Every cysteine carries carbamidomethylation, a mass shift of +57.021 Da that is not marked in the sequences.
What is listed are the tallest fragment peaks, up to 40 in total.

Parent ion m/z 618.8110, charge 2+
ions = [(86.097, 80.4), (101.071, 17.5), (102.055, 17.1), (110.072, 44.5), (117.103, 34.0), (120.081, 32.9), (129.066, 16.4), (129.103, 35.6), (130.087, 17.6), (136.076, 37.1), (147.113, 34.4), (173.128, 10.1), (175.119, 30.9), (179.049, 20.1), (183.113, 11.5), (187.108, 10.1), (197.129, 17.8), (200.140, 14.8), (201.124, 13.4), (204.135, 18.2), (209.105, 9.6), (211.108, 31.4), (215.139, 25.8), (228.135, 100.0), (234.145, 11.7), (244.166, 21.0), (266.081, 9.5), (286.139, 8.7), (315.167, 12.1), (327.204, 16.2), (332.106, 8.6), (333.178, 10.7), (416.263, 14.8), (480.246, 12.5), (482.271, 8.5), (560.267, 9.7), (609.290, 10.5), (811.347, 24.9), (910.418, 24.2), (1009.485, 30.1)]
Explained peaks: [(101.07, "imm(Q)"), (102.06, "imm(E)"), (120.08, "imm(F)"), (129.10, "y1-H2O"), (130.09, "y1-NH3"), (147.11, "y1"), (187.11, "y2-NH3"), (200.14, "a2"), (204.14, "y2"), (211.11, "b2-NH3"), (228.14, "b2"), (315.17, "y3-H2O"), (327.20, "b3"), (333.18, "y3"), (480.25, "y4"), (560.27, "y10-H2O++"), (609.29, "y5"), (811.35, "y7"), (910.42, "y8"), (1009.49, "y9")]
Possible identities:
1. VQVVSDEFEGK (99%)
PTMs: none; Chemical formula: C54H85N13O20; Calculated mass: 1235.6034 Da; Matched intensity: 53%; Backbone bonds with an ion: 8 of 10; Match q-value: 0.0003; Protein match: Putative bolA-like protein K11H12.1 (K11H12.1, P91375); Location: 47-57; Measured neutral mass: 1235.607 Da

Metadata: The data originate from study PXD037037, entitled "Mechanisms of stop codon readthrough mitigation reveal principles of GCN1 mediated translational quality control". The study covers Caenorhabditis elegans and Homo sapiens. Digestion: trypsin. Spectra were acquired by HCD fragmentation; the instrument was Q Exactive HF.